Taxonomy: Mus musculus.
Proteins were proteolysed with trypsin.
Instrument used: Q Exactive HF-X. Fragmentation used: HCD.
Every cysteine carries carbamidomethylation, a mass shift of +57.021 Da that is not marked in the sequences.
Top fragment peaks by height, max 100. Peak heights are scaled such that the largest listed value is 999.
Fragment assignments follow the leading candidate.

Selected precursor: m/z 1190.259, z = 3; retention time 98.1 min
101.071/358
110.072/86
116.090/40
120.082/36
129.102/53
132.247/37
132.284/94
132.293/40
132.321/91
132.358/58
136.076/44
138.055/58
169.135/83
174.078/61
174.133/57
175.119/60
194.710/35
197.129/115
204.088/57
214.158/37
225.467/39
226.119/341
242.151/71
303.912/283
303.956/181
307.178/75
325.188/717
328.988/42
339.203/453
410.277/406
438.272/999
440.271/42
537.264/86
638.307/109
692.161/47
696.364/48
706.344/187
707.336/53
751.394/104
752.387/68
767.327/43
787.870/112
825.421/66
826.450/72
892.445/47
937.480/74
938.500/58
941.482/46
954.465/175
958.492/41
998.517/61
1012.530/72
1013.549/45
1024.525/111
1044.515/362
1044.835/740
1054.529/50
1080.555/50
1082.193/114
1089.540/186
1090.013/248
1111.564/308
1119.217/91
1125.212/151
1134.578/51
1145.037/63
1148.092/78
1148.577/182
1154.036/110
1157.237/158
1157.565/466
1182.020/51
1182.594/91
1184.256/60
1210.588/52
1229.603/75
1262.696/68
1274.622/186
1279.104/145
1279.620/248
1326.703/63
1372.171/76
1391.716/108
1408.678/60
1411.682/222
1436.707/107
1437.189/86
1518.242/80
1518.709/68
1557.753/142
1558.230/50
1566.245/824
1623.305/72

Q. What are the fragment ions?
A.
438.272: b4
1566.245: y28(2+)
325.188: b3
1157.565: y31(3+)+i
339.203: PQI internal
410.277: a4
101.071: immonium Q
226.119: PQ internal
1111.564: y11
1411.682: y13
706.344: y13(2+)
1089.540: y19(2+)
1274.622: y12
1157.237: y31(3+)
1279.104: y22(2+)
1557.753: y28-NH3(2+)
197.129: b2
1082.193: y29(3+)
787.870: y14(2+)
1024.525: y10
1154.036: y20(2+)
638.307: y6
1391.716: b13
751.394: y7
537.264: y5
110.072: immonium H
169.135: a2
1148.092: b20(2+)
1372.171: y24(2+)
307.178: b3-H2O
1229.603: b21(2+)
937.480: y9
826.450: b8
1012.530: b10
242.151: QI internal
1262.696: b12
1145.037: y20-H2O(2+)
175.119: y1
1184.256: parent-H2O(3+)
1210.588: y21(2+)
696.364: b13(2+)
941.482: b17(2+)
136.076: immonium Y

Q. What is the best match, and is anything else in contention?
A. VPQIPYGASVHIEPYTELYHYSSSVITSSSTR, 0.99